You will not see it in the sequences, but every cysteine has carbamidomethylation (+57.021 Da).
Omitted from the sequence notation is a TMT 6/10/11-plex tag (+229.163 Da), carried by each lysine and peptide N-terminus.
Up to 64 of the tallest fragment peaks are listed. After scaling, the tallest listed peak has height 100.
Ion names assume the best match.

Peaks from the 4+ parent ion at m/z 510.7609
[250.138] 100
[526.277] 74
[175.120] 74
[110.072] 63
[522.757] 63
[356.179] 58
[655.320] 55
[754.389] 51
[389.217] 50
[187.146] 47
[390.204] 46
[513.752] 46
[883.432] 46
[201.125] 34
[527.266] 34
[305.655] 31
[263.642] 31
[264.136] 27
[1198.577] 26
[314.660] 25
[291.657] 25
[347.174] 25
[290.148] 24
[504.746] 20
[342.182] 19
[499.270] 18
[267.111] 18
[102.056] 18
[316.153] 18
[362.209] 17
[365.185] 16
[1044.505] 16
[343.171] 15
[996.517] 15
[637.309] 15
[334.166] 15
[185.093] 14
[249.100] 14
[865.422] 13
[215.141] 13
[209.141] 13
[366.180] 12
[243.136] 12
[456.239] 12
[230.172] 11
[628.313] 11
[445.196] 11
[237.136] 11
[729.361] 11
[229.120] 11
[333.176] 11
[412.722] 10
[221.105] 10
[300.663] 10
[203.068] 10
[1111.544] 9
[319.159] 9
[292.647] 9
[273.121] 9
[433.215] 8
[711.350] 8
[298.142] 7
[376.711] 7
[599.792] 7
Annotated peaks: 526.28 y4 | 175.12 y1 | 110.07 immonium H | 522.76 b7^2 | 356.18 b4-18^2 | 655.32 y5 | 754.39 y6 | 389.22 y3 | 187.15 TI-28 internal | 390.20 b1 | 513.75 b7-18^2 | 883.43 y7 | 201.13 IS internal | 527.27 b2 | 305.66 b3-18^2 | 263.64 y4^2 | 264.14 b2^2 | 1198.58 y10 | 314.66 b3^2 | 290.15 y2 | 499.27 a2 | 267.11 EH internal | 102.06 immonium E | 316.15 ISD internal | 362.21 a1 | 365.19 b4^2 | 1044.51 b7 | 996.52 y8 | 637.31 y5-18 | 249.10 EH-18 internal | 865.42 y7-18 | 215.14 TI internal | 209.14 HV-28 internal | 366.18 VEH internal | 243.14 IE internal | 456.24 b6-18^2 | 230.17 intact tag | 628.31 b3 | 445.20 SDIE internal | 237.14 HV internal | 729.36 b4 | 229.12 DI internal | 412.72 b5-18^2 | 203.07 SD internal | 1111.54 y9 | 319.16 y5-18^2 | 273.12 y2-17 | 433.22 y7-18^2 | 711.35 b4-18 | 298.14 ISD-18 internal | 599.79 y10^2
Proposed peptide: CHTTISDIEVEHVDR
P(correct): 99%
Calculated mass: 2038.9945 Da
Precursor mass error: +9.8 ppm
Explained intensity: 82%
From protein: Valine--tRNA ligase (valS, B8FVG4)
Measured neutral mass: 2039.014 Da
Specificity: one end was not made by the enzyme

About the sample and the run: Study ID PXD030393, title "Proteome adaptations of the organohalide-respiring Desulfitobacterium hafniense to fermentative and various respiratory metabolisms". This one is from Desulfitobacterium hafniense DCB-2. Recorded for this sample: strain: DCB-2; material: cells; extract: OFF-Gel peptide fraction; fraction: 03. The peptides come from proteins digested with trypsin. The instrument in this experiment was Orbitrap Fusion Lumos; ions were fragmented by HCD.